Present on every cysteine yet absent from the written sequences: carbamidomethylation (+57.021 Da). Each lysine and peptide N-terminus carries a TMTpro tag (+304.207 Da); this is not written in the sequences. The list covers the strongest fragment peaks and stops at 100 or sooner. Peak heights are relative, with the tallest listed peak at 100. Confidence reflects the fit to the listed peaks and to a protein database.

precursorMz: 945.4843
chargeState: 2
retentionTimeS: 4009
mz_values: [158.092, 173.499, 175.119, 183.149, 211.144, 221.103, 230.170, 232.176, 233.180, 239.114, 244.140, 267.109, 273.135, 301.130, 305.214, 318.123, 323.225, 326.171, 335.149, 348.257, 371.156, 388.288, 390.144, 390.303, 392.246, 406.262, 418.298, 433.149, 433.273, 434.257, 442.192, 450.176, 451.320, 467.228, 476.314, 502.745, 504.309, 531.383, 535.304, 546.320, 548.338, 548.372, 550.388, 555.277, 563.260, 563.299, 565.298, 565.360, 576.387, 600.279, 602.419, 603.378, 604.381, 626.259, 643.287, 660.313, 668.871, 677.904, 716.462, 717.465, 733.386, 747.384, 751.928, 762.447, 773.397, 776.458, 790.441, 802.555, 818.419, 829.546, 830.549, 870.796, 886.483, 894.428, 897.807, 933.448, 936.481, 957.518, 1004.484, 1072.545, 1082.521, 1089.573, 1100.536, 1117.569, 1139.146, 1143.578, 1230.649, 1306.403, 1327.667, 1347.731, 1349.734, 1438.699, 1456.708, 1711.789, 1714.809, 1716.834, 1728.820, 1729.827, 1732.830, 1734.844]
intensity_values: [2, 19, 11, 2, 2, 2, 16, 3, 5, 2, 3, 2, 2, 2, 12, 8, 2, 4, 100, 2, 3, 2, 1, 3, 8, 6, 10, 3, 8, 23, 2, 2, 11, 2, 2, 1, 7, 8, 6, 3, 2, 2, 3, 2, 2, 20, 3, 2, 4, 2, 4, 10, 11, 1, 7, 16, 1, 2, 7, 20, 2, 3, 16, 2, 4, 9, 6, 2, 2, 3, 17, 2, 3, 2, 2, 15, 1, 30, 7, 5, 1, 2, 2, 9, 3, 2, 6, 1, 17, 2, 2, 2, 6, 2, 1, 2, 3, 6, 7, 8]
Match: EEPSADALLPIDCR [0.99]
Precursor mass error: +0.8 ppm; Share of listed intensity explained: 53%; Backbone bonds with an ion: 12 of 13
Annotation: 158.092 is y1-NH3 | 175.119 is y1 | 183.149 is internal LP-CO | 211.144 is internal LP | 305.214 is cleaved tag | 318.123 is y2-NH3 | 326.171 is internal PID | 335.149 is y2 | 371.156 is internal PSAD | 406.262 is a1 | 433.149 is y3-NH3 | 434.257 is b1 | 442.192 is internal PSADA | 450.176 is y3 | 535.304 is a2 | 555.277 is internal PSADAL | 563.260 is y4 | 563.299 is b2 | 643.287 is y5-NH3 | 660.313 is y5 | 747.384 is b4 | 773.397 is y6 | 818.419 is b5 | 886.483 is y7 | 933.448 is b6 | 936.481 is p-H2O²⁺ | 957.518 is y8 | 1004.484 is b7 | 1072.545 is y9 | 1089.573 is a8 | 1117.569 is b8 | 1143.578 is y10 | 1230.649 is b9 | 1327.667 is y12 | 1438.699 is y13-H2O | 1456.708 is y13

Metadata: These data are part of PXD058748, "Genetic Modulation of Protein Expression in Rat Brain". The specimen is from Rattus norvegicus. Sample conditions: material: whole brain. enzyme=trypsin. Acquisition: HCD on Orbitrap Fusion.